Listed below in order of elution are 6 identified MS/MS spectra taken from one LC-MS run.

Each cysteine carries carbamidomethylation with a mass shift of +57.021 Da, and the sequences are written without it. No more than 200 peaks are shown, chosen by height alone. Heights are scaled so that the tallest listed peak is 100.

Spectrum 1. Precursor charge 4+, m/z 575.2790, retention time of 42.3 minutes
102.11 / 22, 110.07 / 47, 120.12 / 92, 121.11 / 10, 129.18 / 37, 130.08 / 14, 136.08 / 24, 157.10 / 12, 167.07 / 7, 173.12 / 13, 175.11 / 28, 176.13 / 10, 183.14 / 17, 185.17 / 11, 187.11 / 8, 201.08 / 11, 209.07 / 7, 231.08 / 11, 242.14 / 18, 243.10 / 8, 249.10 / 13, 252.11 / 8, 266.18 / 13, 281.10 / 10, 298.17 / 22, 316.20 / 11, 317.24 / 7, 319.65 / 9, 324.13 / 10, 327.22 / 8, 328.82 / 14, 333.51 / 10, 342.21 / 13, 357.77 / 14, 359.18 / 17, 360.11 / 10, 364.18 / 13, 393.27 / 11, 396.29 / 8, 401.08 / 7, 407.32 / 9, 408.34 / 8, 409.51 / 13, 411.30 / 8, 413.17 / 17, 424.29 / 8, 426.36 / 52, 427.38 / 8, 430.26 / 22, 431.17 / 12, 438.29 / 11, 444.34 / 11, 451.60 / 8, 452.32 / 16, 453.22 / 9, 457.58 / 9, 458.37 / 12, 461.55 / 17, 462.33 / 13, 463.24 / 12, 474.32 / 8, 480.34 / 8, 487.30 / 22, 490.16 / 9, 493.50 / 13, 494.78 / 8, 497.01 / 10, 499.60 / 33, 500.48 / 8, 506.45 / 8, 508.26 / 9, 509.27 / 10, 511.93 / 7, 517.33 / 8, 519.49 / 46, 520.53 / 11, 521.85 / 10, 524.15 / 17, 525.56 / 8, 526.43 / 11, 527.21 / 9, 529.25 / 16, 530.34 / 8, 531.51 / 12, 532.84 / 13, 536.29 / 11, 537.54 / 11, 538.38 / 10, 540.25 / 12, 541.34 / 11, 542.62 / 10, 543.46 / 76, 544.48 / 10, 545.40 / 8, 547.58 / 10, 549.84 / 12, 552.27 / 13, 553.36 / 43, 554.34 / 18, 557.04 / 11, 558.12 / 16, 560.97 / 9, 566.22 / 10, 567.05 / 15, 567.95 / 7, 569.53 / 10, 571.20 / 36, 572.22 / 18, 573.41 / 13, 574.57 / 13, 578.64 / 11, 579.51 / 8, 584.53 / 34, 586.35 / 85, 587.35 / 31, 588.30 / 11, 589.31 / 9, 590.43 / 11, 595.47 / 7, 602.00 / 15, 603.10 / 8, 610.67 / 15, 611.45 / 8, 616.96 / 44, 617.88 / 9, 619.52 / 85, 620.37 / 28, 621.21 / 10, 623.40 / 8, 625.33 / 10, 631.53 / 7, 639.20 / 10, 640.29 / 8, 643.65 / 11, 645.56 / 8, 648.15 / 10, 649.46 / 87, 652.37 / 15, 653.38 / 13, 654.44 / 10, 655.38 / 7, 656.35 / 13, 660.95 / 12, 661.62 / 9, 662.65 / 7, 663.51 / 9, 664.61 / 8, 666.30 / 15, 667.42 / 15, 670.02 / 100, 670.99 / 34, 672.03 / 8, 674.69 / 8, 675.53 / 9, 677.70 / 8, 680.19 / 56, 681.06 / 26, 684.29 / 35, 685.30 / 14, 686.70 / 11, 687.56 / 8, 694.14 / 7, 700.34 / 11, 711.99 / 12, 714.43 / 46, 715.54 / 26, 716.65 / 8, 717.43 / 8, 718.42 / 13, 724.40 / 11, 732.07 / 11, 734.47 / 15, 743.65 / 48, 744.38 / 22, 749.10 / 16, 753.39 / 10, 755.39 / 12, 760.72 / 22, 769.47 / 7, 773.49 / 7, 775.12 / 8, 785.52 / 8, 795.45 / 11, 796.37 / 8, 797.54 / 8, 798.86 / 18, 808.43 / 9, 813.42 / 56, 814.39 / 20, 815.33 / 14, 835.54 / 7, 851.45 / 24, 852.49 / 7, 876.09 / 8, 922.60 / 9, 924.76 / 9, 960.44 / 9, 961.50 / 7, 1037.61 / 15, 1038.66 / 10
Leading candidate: CHDGTLEFTSIDAHKGVAPSR
Posterior probability: 0.99
Peak identities:
* 175.11 = y1
* 359.18 = y3
* 430.26 = y4
* 586.35 = y6
* 714.43 = y7
* 851.45 = y8
* 426.36 = y8 2+
* 922.60 = y9
* 1037.61 = y10
* 519.49 = y10 2+
* 619.52 = y12 2+
* 670.02 = y13 2+
* 743.65 = y14 2+
* 298.17 = b2
* 413.17 = b3
* 571.20 = b5
* 684.29 = b6
* 813.42 = b7
* 960.44 = b8
* 631.53 = b11 2+
* 724.40 = b13 2+
* 666.30 = b6-H2O
* 110.07 = immonium H
* 120.12 = immonium F
* 587.35 = y6 M+1
* 685.30 = b6 M+1
* 715.54 = y7 M+1
* 814.39 = b7 M+1
* 852.49 = y8 M+1
* 1038.66 = y10 M+1

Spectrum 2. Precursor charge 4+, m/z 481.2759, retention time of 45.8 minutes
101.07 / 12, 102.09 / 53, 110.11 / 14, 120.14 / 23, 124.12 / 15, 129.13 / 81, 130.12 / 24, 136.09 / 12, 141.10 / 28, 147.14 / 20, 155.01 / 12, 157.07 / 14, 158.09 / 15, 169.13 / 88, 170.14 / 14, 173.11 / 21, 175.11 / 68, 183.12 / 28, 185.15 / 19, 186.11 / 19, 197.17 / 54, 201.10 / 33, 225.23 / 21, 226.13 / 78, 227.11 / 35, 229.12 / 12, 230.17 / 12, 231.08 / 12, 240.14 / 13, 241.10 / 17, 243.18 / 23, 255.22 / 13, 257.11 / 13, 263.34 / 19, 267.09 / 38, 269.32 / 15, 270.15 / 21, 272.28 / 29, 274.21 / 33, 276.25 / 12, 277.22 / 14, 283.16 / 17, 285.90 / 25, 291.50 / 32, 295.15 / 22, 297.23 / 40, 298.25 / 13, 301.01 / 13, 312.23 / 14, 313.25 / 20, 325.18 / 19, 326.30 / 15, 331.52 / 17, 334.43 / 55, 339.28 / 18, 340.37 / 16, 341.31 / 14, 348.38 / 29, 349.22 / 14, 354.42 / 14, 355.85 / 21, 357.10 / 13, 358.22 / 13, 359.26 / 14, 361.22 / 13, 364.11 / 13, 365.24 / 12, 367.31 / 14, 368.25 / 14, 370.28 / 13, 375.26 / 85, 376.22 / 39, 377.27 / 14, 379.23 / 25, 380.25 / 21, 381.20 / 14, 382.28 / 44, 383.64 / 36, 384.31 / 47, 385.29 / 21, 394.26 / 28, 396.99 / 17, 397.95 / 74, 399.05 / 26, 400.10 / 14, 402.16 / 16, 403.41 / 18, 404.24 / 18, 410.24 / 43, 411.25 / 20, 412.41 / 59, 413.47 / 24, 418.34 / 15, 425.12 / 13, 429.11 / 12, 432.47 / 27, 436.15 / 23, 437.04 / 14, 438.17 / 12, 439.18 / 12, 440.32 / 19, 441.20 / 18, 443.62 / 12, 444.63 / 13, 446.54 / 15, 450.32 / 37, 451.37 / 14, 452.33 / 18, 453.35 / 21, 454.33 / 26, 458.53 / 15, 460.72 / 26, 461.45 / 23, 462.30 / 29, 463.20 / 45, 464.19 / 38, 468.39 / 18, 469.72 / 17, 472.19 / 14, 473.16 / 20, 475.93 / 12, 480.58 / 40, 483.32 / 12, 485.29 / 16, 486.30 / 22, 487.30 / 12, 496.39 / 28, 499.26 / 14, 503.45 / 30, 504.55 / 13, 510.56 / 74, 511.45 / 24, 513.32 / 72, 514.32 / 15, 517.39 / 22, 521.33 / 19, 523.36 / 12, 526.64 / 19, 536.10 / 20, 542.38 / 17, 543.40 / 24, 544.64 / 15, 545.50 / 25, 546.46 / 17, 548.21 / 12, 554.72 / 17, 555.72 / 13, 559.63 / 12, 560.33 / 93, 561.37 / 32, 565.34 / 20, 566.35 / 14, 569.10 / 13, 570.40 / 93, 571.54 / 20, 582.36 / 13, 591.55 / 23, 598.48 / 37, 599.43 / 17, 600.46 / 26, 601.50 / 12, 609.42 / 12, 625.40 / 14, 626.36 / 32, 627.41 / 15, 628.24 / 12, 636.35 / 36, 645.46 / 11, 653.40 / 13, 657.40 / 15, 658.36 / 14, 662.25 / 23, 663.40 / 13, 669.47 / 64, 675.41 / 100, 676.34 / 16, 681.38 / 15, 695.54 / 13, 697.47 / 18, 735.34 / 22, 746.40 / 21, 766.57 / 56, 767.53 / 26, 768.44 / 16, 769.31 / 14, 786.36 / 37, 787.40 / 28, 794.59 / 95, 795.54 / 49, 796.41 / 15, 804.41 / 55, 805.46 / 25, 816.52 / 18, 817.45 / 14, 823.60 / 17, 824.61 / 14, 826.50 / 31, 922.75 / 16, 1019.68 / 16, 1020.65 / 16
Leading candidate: KRVTIPVPAGVEDGQTVR
Posterior probability: 0.99
Peak identities:
* 175.11 = y1
* 274.21 = y2
* 375.26 = y3
* 560.33 = y5
* 675.41 = y6
* 804.41 = y7
* 384.31 = b3
* 598.48 = b5
* 695.54 = b6
* 794.59 = b7
* 397.95 = b7 2+
* 1019.68 = b10
* 510.56 = b10 2+
* 485.29 = b4 or y4-H2O
* 561.37 = y5 M+1
* 599.43 = b5 M+1
* 676.34 = y6 M+1
* 795.54 = b7 M+1
* 805.46 = y7 M+1

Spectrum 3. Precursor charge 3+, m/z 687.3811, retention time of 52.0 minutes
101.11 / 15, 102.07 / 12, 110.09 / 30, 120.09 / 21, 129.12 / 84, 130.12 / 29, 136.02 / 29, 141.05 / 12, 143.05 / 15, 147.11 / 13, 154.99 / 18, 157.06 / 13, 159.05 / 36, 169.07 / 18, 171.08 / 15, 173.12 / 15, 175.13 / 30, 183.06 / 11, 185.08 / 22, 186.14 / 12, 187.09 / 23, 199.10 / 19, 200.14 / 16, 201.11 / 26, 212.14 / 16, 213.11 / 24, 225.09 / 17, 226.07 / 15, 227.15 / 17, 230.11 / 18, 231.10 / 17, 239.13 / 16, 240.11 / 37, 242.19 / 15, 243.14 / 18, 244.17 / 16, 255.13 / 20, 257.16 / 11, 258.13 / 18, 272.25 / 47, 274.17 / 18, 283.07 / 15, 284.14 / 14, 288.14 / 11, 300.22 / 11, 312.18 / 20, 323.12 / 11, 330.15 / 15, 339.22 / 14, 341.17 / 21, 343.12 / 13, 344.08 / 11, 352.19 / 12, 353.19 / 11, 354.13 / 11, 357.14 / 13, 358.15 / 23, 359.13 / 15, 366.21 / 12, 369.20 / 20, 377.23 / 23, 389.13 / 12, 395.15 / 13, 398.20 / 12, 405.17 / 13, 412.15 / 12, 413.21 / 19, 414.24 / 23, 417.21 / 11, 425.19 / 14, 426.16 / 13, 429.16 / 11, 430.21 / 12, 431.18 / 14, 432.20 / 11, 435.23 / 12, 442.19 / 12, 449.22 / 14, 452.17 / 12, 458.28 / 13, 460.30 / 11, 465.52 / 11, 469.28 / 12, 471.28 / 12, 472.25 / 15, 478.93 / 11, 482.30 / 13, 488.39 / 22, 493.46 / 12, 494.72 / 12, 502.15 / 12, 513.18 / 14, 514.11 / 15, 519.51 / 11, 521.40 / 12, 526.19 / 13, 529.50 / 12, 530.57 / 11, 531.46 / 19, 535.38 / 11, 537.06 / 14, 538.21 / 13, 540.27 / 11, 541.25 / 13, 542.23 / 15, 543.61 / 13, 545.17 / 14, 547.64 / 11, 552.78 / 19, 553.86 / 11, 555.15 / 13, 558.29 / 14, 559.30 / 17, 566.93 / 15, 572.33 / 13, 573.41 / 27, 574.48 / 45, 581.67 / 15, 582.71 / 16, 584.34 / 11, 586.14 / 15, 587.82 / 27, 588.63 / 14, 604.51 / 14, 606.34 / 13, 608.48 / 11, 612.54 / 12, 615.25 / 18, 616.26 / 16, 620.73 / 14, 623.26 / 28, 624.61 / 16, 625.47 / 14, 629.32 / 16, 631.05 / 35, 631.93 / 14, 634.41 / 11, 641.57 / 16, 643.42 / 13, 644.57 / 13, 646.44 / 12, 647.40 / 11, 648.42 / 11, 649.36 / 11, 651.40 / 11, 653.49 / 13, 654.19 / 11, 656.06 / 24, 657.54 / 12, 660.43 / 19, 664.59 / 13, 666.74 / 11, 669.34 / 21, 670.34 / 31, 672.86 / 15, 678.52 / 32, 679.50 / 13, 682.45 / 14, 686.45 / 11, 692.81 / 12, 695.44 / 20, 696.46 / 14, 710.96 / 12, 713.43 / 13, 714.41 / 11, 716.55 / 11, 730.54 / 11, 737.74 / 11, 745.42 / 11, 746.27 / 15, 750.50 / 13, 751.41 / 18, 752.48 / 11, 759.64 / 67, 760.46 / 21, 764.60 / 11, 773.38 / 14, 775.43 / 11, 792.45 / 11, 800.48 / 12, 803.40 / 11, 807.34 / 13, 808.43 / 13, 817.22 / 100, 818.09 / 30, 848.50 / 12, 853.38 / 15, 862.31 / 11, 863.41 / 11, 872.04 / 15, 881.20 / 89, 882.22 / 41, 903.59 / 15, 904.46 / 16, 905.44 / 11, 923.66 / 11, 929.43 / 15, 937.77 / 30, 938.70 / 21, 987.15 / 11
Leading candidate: WLKDQELSPREPVLPPR
Posterior probability: 0.99
Peak identities:
* 175.13 = y1
* 369.20 = y3
* 678.52 = y6
* 574.48 = y10 2+
* 631.05 = y11 2+
* 759.64 = y13 2+
* 817.22 = y14 2+
* 881.20 = y15 2+
* 300.22 = b2
* 800.48 = b6
* 272.25 = y2 or a2
* 482.30 = y4 or y8 2+
* 159.05 = immonium W
* 679.50 = y6 M+1

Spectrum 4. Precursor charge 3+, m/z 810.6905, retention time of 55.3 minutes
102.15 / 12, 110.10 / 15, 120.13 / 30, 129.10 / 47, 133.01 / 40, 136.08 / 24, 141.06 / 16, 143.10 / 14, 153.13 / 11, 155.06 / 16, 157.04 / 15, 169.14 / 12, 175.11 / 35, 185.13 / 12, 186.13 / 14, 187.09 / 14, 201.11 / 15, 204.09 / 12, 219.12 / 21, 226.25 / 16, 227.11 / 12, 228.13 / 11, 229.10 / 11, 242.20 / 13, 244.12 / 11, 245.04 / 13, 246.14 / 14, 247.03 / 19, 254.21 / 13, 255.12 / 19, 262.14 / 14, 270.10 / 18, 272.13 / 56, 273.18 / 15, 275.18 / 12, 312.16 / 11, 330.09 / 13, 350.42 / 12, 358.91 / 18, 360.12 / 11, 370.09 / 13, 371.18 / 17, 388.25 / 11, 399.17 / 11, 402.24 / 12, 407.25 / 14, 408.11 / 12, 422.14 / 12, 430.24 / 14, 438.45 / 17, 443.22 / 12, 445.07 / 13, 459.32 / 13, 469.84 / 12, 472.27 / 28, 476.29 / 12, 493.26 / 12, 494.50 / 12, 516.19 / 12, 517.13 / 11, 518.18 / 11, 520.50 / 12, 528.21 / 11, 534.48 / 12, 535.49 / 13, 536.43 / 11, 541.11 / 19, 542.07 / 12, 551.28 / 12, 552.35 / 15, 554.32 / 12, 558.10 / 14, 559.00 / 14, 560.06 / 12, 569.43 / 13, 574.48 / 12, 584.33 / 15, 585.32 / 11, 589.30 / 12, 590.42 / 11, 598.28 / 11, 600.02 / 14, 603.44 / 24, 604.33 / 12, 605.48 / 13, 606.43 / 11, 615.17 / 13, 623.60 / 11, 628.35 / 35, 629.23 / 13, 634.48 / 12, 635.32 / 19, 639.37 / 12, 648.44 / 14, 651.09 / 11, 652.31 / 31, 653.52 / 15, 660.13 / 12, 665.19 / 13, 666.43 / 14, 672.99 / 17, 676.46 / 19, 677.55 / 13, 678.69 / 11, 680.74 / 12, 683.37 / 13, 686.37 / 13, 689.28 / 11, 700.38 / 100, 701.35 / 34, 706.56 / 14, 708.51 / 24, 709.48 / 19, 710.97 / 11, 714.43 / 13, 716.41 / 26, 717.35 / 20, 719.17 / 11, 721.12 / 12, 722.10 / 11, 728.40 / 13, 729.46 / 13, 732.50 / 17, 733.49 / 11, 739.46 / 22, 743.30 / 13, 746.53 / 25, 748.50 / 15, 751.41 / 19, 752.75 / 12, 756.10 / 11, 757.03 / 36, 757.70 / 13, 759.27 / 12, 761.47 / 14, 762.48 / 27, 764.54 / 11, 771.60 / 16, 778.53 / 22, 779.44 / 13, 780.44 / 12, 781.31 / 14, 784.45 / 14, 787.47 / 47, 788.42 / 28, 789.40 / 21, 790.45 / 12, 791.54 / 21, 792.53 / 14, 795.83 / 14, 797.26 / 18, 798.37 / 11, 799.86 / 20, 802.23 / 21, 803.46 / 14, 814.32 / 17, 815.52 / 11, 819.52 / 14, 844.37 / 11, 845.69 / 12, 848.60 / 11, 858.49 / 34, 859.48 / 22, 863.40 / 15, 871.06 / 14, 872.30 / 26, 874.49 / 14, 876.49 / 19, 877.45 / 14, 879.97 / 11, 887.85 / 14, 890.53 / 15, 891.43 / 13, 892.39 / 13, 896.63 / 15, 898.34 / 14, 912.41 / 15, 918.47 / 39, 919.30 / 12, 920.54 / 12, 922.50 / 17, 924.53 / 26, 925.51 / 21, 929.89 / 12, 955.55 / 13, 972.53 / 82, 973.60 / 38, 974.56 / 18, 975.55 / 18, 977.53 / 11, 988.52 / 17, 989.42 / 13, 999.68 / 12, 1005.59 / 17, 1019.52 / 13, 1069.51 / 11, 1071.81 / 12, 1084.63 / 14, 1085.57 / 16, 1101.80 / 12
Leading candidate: VFCNM(ox)ETGETCINASPMTVPR
Posterior probability: 0.95
Peak identities:
* 175.11 = y1
* 272.13 = y2
* 371.18 = y3
* 472.27 = y4
* 603.44 = y5
* 700.38 = y6
* 787.47 = y7
* 858.49 = y8
* 972.53 = y9
* 1085.57 = y10
* 407.25 = b3
* 797.26 = b6
* 898.34 = b7
* 219.12 = a2
* 120.13 = immonium F
* 604.33 = y5 M+1
* 701.35 = y6 M+1
* 788.42 = y7 M+1
* 798.37 = b6 M+1
* 859.48 = y8 M+1
* 973.60 = y9 M+1

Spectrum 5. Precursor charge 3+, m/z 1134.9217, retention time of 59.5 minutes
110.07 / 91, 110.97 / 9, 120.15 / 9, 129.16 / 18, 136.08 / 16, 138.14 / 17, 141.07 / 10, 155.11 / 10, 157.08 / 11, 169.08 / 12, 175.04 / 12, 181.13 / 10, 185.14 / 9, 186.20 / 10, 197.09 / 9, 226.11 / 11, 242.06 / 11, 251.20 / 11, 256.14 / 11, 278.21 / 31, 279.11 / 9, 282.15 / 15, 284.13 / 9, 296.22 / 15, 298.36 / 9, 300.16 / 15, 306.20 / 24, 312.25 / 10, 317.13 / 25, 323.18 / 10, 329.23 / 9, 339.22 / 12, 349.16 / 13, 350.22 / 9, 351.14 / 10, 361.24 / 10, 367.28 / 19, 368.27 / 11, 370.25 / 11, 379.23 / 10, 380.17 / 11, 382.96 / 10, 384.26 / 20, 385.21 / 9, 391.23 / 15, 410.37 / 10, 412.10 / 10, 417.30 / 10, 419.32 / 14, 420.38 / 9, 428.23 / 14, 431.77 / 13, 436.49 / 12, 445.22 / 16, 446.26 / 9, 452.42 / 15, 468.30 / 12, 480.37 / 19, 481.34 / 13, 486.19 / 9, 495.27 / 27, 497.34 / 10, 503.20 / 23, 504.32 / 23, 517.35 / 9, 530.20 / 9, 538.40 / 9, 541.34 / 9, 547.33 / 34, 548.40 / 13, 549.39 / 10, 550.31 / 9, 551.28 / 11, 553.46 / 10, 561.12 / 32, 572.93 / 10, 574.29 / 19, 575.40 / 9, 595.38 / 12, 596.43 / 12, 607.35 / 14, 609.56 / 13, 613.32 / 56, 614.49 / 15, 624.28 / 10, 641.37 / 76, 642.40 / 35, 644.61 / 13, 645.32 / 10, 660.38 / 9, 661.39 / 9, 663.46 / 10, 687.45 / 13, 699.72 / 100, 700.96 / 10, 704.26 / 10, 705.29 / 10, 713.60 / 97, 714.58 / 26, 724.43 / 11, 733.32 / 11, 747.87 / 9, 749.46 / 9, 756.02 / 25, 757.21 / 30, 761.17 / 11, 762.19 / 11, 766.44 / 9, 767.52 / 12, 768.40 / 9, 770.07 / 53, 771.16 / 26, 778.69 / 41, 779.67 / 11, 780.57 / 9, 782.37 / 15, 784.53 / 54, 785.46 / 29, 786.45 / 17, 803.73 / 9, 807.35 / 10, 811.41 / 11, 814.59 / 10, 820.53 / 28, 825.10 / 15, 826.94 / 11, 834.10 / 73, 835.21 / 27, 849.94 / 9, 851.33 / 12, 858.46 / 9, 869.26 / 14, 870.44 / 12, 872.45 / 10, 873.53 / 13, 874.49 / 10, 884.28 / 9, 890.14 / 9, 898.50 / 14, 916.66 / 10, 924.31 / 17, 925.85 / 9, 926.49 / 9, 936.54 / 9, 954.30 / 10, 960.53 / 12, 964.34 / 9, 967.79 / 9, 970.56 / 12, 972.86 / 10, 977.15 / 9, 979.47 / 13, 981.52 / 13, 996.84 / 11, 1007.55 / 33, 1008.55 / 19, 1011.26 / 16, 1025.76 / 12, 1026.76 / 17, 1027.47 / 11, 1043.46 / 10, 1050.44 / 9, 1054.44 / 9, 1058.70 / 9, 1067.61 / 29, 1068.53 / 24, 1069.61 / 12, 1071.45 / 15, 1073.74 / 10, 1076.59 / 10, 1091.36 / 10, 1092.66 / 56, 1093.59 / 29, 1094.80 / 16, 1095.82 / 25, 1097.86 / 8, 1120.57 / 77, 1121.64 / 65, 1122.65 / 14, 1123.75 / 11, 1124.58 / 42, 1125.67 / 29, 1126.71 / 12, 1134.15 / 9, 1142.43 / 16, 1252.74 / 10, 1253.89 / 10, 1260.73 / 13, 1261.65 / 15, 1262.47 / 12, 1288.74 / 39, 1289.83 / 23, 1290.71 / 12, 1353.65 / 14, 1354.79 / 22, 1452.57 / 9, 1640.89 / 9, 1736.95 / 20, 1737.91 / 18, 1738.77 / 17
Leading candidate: CRQPVPPTALPAHLQPSAQTQGPWPLASSGPR
Posterior probability: 0.99
Peak identities:
* 329.23 = y3
* 574.29 = y6
* 687.45 = y7
* 784.53 = y8
* 970.56 = y9
* 1067.61 = y10
* 1124.58 = y11
* 1252.74 = y12
* 1353.65 = y13
* 820.53 = y16 2+
* 1736.95 = y17
* 869.26 = y17 2+
* 317.13 = b2
* 445.22 = b3
* 641.37 = b5
* 936.54 = b8
* 1007.55 = b9
* 504.32 = b9 2+
* 1120.57 = b10
* 561.12 = b10 2+
* 609.56 = b11 2+
* 1288.74 = b12
* 713.60 = b13 2+
* 770.07 = b14 2+
* 834.10 = b15 2+
* 766.44 = y8-H2O
* 300.16 = b2-NH3
* 428.23 = b3-NH3
* 624.28 = b5-NH3
* 613.32 = a5
* 1092.66 = a10
* 110.07 = immonium H
* 575.40 = y6 M+1
* 642.40 = b5 M+1
* 785.46 = y8 M+1
* 1008.55 = b9 M+1
* 1068.53 = y10 M+1
* 1121.64 = b10 M+1
* 1125.67 = y11 M+1
* 1289.83 = b12 M+1
* 1737.91 = y17 M+1

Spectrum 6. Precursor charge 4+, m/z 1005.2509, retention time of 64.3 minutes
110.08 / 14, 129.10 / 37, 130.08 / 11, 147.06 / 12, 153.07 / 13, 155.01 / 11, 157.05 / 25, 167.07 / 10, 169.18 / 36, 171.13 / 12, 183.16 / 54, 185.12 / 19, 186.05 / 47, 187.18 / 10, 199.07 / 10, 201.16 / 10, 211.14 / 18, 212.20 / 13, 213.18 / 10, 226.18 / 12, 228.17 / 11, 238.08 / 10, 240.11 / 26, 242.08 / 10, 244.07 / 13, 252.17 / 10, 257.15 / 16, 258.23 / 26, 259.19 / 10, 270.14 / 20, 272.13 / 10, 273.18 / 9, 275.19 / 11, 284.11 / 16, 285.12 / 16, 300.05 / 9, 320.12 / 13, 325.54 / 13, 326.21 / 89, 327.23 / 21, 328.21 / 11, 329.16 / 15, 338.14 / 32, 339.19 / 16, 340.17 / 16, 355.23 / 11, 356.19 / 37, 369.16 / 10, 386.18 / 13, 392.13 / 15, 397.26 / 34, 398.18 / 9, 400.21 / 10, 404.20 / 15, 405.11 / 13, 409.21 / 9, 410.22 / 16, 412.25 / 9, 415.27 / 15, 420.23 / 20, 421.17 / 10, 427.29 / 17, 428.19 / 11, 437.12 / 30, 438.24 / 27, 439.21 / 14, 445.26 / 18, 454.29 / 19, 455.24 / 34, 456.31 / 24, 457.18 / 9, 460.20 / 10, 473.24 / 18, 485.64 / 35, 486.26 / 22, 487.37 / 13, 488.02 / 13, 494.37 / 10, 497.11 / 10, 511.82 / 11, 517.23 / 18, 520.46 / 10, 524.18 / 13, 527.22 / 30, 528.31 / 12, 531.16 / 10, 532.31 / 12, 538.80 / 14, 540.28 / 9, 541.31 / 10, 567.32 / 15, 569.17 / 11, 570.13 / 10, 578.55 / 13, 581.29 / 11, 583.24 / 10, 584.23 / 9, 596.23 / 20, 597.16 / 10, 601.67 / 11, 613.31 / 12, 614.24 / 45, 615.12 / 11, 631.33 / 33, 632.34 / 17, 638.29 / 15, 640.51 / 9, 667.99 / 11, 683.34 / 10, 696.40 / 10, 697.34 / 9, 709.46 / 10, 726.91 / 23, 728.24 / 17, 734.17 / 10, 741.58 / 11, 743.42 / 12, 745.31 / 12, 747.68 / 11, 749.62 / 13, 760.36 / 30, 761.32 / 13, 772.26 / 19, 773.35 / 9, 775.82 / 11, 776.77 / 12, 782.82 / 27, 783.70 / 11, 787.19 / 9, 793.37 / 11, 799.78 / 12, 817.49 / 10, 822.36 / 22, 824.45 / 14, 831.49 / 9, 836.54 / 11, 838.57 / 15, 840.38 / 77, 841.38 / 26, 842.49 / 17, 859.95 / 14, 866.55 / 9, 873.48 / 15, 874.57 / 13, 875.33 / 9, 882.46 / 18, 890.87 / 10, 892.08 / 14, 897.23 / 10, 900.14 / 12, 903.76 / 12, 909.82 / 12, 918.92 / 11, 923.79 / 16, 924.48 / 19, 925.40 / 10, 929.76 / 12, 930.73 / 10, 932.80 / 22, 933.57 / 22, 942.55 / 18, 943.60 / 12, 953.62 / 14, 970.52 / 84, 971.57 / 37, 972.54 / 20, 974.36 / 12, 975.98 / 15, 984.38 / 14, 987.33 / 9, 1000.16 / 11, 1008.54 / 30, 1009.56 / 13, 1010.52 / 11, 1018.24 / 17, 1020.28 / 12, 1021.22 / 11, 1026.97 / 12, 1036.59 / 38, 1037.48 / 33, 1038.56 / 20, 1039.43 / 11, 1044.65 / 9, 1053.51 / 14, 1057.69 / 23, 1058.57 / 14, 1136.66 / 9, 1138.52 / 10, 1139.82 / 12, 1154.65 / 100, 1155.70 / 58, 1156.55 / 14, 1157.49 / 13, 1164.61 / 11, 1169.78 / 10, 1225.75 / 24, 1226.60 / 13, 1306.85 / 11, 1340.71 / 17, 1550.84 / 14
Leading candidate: GQSTVPPCTASPEPVKAAEQMSTLPIDAPSPLENLEQK
Posterior probability: 0.90
Peak identities:
* 147.06 = y1
* 275.19 = y2
* 404.20 = y3
* 517.23 = y4
* 631.33 = y5
* 760.36 = y6
* 873.48 = y7
* 970.52 = y8
* 1154.65 = y10
* 1340.71 = y12
* 1550.84 = y14
* 186.05 = b2
* 473.24 = b5
* 129.10 = y1-H2O
* 257.15 = y2-H2O
* 386.18 = y3-H2O
* 356.19 = b4-H2O
* 455.24 = b5-H2O
* 613.31 = y5-H2O or y11 2+
* 632.34 = y5 M+1
* 761.32 = y6 M+1
* 971.57 = y8 M+1
* 1155.70 = y10 M+1

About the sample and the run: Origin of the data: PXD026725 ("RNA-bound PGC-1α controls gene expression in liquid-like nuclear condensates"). organism=Mus musculus. Enzyme: trypsin. Fragment tolerance: 0.5 m/z.